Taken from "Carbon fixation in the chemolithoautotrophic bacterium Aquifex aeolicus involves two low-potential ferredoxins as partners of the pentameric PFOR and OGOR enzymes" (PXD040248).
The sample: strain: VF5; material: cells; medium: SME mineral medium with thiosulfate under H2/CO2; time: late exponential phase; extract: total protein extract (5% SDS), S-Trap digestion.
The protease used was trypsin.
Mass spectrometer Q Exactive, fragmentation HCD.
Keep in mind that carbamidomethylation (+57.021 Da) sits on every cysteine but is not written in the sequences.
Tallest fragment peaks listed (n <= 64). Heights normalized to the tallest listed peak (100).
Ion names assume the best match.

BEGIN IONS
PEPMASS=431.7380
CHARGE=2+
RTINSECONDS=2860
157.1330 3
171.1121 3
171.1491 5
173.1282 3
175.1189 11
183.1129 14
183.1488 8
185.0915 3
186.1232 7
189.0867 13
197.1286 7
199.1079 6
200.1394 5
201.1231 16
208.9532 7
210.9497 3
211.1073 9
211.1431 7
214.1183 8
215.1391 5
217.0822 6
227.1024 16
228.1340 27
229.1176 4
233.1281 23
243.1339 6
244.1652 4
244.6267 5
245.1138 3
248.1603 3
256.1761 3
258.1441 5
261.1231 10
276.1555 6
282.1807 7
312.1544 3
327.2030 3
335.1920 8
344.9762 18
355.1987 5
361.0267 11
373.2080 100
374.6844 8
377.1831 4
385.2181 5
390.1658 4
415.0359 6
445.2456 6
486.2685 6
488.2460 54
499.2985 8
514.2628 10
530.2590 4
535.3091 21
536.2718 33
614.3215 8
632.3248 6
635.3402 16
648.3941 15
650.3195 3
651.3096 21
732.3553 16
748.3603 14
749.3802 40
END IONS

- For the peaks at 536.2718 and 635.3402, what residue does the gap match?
  The spacing of 99.0684 matches valine (V), whose residue mass is 99.0684.

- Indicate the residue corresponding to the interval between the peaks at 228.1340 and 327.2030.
  A gap of 99.0690 fits valine (V), residue mass 99.0684.

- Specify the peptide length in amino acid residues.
  7 residues long.

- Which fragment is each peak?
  {"276.1555": "y2 +EK", "373.2080": "y3 +P", "536.2718": "y4 +Y", "635.3402": "y5 +V", "749.3802": "y6 +N", "228.1340": "b2 +IN", "327.2030": "b3 +V", "258.1441": "y2-H2O", "355.1987": "y3-H2O", "732.3553": "y6-NH3", "211.1073": "b2-NH3", "200.1394": "a2", "377.1831": "int(NVY)", "390.1658": "int(YPE)"}

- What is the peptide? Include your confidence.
  INVYPEK [almost certain]

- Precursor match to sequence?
  Calc. m/z 431.7371, error +2.1 ppm.

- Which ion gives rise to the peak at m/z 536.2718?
  At m/z 536.2718: y4, corresponding to the last 4 residues (YPEK), charge 1+.

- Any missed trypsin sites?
  None were missed.

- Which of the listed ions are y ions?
  y2, y3, y4, y5 and y6.